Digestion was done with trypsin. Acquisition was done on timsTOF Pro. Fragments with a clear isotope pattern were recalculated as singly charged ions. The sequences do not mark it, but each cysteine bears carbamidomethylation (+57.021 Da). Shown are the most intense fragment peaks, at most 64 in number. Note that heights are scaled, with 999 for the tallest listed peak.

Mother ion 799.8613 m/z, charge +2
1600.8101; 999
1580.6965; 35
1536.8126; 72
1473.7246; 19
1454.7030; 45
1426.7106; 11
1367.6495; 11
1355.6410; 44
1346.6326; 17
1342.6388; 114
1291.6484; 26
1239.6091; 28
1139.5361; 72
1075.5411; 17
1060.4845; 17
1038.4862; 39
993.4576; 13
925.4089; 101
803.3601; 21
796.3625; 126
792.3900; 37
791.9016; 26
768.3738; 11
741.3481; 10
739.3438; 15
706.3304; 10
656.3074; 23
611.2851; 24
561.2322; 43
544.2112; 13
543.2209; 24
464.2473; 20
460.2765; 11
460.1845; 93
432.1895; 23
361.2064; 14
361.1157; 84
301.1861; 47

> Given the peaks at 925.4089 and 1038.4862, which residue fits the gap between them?
With a residue mass of 113.0841, leucine or isoleucine (L/I) matches the gap of 113.0773.

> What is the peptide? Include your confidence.
CAEVTLEGQM[Oxidation]YPGK (very strong)

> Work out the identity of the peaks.
796.3625 -> y7; 925.4089 -> y8; 460.1845 -> b4; 361.1157 -> b3; 1139.5361 -> y10; 301.1861 -> y3; 561.2322 -> b5; 1038.4862 -> y9; 543.2209 -> b5-H2O; 611.2851 -> y5; 656.3074 -> b6-H2O; 432.1895 -> a4; 803.3601 -> b7; 464.2473 -> y4; 1075.5411 -> y10-CH4SO; 739.3438 -> y6; 1367.6495 -> y12

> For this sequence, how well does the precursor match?
Against the calculated m/z of 799.8631, the error is -2.2 ppm.

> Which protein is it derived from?
LRP chaperone MESD (Mesd, Q9ERE7), residues 171 to 184.